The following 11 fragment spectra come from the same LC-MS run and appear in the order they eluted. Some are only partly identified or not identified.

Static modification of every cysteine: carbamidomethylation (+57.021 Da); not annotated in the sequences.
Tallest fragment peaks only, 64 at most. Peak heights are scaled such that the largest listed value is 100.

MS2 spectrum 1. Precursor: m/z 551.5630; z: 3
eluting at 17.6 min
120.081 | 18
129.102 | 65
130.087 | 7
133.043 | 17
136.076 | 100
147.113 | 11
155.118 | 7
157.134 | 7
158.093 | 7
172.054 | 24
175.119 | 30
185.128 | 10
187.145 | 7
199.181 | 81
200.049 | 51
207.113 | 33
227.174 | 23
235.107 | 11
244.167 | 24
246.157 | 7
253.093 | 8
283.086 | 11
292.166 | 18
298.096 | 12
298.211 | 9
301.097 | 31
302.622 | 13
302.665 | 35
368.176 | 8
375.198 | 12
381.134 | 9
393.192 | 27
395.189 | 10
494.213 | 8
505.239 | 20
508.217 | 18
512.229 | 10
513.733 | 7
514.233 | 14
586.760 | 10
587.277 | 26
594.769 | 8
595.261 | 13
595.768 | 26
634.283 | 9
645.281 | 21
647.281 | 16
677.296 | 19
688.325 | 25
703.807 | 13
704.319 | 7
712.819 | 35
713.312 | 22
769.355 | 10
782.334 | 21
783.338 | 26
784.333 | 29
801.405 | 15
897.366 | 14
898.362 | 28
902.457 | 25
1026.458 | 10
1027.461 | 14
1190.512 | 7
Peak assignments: no ion series assigned
Putative IDs: none found
A peptide near this m/z would explain some peaks: IIAYYKDHHDMSR/3 at m/z 550.27, with 175.12 -> y1 | 227.17 -> b2 | 298.21 -> b3 | 393.19 -> y3 | 508.22 -> y4 | 645.28 -> y5 | 782.33 -> y6 | 897.37 -> y7

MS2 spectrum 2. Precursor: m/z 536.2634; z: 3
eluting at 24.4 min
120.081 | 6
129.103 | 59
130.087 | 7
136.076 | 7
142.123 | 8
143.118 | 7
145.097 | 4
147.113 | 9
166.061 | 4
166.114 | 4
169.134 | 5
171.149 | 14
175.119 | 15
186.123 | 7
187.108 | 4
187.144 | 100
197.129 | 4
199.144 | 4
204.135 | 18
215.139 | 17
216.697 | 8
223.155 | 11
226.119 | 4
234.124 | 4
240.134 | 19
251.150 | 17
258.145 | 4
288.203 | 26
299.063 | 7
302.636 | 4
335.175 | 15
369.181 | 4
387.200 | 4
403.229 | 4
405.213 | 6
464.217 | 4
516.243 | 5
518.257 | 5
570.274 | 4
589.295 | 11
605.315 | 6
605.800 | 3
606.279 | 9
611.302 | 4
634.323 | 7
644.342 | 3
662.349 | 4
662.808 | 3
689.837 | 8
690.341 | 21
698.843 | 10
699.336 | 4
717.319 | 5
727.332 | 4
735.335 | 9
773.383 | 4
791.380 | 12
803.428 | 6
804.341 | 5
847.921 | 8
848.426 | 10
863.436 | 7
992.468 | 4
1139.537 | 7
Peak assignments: 175.12 -> y1 | 288.20 -> y2 | 403.23 -> y3 | 518.26 -> y4 | 589.30 -> y5 | 690.34 -> y6 | 803.43 -> y7
Putative IDs:
1. MDKTGDGVITADDLR, probability 0.90
Mods: none; Elemental formula: C65H111N19O26S; Monoisotopic mass: 1605.7668 Da; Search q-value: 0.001; Taxon: Echinococcus multilocularis

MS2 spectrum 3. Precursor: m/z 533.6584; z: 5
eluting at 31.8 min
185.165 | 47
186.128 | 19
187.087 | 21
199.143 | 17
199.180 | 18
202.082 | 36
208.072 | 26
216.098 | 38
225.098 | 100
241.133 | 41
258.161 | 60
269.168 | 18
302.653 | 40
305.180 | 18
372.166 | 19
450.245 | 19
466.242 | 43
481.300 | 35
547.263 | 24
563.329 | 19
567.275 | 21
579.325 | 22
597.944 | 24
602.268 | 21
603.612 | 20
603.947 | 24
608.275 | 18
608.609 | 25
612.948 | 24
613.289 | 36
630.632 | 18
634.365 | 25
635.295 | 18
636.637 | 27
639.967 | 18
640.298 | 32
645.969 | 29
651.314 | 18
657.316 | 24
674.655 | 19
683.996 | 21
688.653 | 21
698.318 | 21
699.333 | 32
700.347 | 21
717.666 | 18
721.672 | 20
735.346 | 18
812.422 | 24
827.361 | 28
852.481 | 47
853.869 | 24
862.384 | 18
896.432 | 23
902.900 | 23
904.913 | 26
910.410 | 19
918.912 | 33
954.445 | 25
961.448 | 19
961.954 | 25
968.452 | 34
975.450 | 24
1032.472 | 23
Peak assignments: no ion series assigned
Putative IDs: unassigned

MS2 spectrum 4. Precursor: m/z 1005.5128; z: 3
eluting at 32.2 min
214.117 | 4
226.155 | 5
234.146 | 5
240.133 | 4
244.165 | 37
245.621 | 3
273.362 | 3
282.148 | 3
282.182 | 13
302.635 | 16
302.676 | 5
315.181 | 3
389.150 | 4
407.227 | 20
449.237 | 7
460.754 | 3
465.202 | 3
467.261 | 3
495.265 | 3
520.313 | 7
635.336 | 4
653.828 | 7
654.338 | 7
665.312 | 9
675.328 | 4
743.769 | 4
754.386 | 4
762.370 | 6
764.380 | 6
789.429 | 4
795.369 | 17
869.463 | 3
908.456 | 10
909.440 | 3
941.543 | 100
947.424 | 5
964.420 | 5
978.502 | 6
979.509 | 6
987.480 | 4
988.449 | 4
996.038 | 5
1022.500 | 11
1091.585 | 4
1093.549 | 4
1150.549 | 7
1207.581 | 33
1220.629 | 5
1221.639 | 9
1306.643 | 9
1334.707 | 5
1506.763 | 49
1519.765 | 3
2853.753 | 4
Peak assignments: no ion series assigned
Putative IDs: not identified

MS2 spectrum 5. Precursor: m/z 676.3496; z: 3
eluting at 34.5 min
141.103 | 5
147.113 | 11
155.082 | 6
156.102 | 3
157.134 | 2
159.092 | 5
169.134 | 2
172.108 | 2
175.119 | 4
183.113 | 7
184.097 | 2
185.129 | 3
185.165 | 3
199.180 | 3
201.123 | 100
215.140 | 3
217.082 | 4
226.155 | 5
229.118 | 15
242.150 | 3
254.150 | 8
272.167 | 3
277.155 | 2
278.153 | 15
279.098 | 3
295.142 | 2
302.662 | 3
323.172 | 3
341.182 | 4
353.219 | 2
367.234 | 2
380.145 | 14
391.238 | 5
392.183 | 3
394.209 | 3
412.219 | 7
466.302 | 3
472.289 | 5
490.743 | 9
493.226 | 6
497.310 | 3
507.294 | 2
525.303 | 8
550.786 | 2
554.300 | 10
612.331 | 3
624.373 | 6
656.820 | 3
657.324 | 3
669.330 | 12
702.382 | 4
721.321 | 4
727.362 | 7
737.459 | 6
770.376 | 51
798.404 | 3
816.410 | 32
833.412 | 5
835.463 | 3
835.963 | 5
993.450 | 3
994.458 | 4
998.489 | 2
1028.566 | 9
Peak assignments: no ion series assigned
Putative IDs: unassigned

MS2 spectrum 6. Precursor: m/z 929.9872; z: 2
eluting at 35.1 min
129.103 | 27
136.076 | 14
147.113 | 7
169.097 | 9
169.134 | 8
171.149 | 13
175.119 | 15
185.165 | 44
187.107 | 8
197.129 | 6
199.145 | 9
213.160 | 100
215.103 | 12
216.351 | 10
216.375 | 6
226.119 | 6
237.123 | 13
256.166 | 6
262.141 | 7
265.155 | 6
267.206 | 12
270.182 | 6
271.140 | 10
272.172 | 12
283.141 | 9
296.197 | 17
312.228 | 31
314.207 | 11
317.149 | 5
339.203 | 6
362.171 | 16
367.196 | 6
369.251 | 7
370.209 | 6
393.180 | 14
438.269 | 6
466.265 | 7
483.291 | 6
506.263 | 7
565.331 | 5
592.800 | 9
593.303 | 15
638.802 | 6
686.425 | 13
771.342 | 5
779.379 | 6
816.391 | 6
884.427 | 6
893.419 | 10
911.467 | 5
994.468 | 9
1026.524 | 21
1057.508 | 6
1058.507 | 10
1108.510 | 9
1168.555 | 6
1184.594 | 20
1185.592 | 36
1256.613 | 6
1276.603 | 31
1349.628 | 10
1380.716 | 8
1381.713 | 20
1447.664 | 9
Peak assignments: no ion series assigned
Putative IDs: unidentified

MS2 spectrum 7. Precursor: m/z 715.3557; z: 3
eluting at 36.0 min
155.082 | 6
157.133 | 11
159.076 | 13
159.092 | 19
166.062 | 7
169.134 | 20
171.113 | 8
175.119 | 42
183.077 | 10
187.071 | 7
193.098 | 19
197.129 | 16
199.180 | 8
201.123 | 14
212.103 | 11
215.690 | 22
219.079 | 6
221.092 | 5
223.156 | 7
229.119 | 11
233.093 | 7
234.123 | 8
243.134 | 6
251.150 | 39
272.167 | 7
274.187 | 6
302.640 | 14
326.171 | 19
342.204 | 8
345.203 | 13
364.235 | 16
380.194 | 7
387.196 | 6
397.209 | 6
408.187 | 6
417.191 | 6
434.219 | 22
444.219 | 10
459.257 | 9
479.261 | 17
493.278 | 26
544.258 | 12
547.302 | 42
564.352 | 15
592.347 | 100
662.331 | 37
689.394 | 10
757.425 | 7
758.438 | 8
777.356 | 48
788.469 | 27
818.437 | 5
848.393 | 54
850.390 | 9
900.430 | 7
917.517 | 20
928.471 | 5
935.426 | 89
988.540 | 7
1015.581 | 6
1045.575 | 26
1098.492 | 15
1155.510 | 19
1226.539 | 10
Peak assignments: no ion series assigned
Putative IDs: none found

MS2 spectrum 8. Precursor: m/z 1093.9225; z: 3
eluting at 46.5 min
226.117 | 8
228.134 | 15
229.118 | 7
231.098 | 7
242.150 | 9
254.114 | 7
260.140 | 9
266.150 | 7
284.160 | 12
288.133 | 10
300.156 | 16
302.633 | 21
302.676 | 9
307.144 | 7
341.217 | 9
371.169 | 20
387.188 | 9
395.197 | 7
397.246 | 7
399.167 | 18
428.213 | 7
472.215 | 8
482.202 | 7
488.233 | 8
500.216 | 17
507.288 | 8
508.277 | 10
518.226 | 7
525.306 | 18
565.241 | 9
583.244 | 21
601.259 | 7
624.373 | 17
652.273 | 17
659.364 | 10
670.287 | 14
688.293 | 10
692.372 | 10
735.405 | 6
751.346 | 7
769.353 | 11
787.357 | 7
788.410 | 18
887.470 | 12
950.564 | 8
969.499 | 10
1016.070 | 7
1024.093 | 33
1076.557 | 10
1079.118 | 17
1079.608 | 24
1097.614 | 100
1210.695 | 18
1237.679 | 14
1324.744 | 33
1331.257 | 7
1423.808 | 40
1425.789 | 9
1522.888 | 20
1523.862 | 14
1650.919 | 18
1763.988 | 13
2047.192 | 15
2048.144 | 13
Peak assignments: no ion series assigned
Putative IDs: not identified
A peptide near this m/z would explain some peaks: ETWTTSVAEVQPSVLQVVNLPLVERPVCK/3 at m/z 1093.58, with 231.10 -> b2 | 307.14 -> y2 | 518.23 -> b4 | 659.36 -> y5 | 788.41 -> y6 | 887.47 -> y7 | 1097.61 -> y9 | 1210.70 -> y10 | 1324.74 -> y11 | 1423.81 -> y12

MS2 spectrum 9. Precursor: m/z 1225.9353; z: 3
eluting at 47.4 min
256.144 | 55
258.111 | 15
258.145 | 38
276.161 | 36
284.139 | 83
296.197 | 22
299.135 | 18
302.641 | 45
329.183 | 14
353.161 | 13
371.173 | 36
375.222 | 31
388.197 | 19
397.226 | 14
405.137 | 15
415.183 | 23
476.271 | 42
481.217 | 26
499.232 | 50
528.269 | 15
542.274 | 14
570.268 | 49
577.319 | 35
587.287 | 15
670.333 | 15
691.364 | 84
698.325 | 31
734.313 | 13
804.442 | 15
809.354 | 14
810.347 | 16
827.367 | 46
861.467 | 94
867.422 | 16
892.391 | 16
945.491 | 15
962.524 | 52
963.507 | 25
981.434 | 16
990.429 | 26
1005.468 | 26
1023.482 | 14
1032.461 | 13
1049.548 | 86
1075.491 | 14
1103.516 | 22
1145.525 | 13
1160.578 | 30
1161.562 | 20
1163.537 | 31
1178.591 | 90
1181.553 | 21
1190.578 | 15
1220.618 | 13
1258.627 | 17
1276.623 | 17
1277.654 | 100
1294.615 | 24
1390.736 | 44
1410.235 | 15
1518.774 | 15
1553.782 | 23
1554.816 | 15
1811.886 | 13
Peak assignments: no ion series assigned
Putative IDs: none found

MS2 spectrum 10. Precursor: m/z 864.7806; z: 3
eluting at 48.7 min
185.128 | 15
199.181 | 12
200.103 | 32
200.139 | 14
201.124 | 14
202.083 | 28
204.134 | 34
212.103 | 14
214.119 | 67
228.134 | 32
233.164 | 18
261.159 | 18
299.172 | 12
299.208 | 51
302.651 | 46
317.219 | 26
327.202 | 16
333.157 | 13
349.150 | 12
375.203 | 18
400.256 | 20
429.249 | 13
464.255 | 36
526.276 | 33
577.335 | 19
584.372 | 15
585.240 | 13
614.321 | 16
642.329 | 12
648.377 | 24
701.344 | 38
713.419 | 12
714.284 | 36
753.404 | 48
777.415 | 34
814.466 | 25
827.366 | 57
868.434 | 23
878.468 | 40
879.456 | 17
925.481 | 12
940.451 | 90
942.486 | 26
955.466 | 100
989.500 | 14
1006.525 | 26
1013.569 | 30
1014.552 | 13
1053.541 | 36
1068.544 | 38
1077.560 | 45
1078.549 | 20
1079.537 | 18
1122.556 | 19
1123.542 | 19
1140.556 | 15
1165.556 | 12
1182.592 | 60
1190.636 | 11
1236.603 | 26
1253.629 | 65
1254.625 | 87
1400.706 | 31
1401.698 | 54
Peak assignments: no ion series assigned
Putative IDs: unknown
A peptide near this m/z would explain some peaks: VGGLFANLSDNLGFFR/2 at m/z 863.95, with 214.12 -> b3 | 327.20 -> b4 | 526.28 -> y4 | 753.40 -> y6 | 868.43 -> y7 | 955.47 -> y8 | 1068.54 -> y9 | 1182.59 -> y10 | 1253.63 -> y11

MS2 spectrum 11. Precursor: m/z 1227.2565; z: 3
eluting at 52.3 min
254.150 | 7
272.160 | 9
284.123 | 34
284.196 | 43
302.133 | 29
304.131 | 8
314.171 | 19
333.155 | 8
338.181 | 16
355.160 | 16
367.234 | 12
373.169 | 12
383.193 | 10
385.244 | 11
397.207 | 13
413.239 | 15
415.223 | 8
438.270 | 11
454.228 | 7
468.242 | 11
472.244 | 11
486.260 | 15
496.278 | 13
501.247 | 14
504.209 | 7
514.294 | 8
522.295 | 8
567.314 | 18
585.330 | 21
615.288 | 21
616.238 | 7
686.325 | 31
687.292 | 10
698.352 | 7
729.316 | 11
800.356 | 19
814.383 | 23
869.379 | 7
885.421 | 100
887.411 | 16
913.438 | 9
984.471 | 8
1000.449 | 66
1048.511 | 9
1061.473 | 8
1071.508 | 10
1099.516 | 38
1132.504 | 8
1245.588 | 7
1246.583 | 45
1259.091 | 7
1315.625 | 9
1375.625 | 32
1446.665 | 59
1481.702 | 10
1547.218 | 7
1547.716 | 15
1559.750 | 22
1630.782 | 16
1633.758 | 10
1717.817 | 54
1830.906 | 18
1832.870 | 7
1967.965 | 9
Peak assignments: no ion series assigned
Putative IDs: not identified

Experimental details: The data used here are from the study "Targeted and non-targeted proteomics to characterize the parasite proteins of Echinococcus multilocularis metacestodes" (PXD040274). The origin of the sample is Echinococcus multilocularis. The study characterises the proteome of in vitro grown Echinococcus multilocularis metacestodes, comparing vesicle tissue, vesicle fluid and conditioned culture medium, plus vesicle fluid from infected mice, and uses targeted proteomics to follow uptake of HA-tagged antigen B subunits. Proteolytic enzyme: trypsin. Fragmentation mode: HCD.